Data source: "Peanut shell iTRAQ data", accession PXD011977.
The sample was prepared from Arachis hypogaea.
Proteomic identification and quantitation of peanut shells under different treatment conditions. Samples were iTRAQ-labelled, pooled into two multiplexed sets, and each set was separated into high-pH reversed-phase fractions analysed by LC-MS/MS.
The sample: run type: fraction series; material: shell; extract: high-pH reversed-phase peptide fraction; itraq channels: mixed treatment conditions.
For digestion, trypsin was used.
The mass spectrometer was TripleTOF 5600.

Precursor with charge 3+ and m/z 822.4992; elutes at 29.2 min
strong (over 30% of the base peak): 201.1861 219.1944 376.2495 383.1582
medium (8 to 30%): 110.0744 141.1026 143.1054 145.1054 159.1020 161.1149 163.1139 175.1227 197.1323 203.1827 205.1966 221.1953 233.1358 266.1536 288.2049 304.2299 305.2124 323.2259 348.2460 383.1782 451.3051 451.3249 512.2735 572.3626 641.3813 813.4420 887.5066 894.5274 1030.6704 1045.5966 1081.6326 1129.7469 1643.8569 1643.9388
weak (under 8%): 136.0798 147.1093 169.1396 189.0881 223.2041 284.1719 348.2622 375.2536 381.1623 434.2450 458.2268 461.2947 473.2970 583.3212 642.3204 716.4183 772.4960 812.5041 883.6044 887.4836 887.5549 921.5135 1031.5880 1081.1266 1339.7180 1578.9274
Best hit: [+304.2054]-APVSLDFNTSVFK[+304.2054]K[+304.2054]
Confidence: 0.99
Close rivals: nothing close
Mods: an iTRAQ 8-plex tag on the N-terminus, an iTRAQ 8-plex tag on K13 and an iTRAQ 8-plex tag on K14
Molecular formula: C93[13C]21H185N26[15N]3O30
Theoretical neutral mass: 2464.4458 Da
Mass error: +12.2 ppm
Share of listed intensity explained: 27%
Bond coverage: 9 of 13
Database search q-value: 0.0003
Protein match: Ketol-acid reductoisomerase, chloroplastic (Ahy_A08g039902, A0A445BXM8)
Taxon: Arachis hypogaea
Residues whose order the peaks leave open: S4-L5, F7-S10
Fragment annotation: 348.25 a1 | 376.25 b1 | 451.32 y1 | 473.30 b2 | 572.36 b3 | 641.38 b4-H2O | 772.50 b5 | 883.60 y2 | 887.51 b6 | 1030.67 y3 | 1045.60 y13^2+ | 1129.75 y4 | 1578.93 y8